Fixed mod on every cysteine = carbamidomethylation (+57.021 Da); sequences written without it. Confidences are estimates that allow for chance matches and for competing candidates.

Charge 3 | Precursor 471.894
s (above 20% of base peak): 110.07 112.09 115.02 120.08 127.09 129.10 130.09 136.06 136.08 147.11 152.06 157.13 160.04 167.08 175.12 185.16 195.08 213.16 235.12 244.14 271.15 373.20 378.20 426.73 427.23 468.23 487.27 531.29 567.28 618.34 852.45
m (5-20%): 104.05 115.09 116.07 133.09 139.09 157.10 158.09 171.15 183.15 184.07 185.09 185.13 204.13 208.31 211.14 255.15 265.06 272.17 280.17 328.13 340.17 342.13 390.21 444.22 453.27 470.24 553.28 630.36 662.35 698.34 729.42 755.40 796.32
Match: IPS[Phospho]PSPHMALQR
Est. probability: 95%
Not ruled out: none
PTMs: phosphorylation on S3
Elemental formula: C58H97N18O19PS
Calculated mass: 1412.6636 Da
Bond coverage: 6 of 11
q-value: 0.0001
Organism: Neurospora crassa
Measured neutral mass: 1412.660 Da
Fragment matches: {"104.05": "imm(M)", "110.07": "imm(H)", "112.09": "imm(R-NH3)", "158.09": "y1-NH3", "175.12": "y1", "183.15": "a2", "211.14": "b2", "280.17": "b3-H3PO4", "378.20": "y6^2", "426.73": "y7^2", "470.24": "y8^2", "553.28": "y10-H3PO4^2", "618.34": "y5", "755.40": "y6", "852.45": "y7"}

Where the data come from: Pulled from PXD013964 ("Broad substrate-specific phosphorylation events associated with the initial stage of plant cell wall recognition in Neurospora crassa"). Origin (species): Neurospora crassa. Digest: trypsin. Instrument: Q Exactive.